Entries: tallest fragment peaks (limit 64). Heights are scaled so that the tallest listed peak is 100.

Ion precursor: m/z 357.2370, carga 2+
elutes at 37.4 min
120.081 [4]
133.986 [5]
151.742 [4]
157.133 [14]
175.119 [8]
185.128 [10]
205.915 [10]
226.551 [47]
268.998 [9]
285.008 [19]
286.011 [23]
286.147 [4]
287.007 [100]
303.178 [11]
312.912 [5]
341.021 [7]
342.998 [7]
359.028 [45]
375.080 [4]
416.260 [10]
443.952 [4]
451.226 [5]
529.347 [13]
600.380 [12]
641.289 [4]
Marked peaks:
  175.119 y1 +R
  303.178 y3 +GA
  416.260 y4 +I
  529.347 y5 +L
  600.380 y6 +A
  185.128 b2 +LA
  286.147 y3-17
  157.133 a2
Possible sequences: {"LALIGAR": "98%"}
Modified residues: none; Theoretical neutral mass: 712.4596 Da; Matched intensity: 21%; Bond coverage: 5 of 6; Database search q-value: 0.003; Neutral mass: 712.459 Da; Residues whose order the peaks leave open: G5-A6

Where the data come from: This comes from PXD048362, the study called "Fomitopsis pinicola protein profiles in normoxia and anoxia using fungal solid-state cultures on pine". The sample is from Fomitopsis pinicola. Proteolysis was carried out with trypsin. Spectra were acquired on Orbitrap Exploris 480.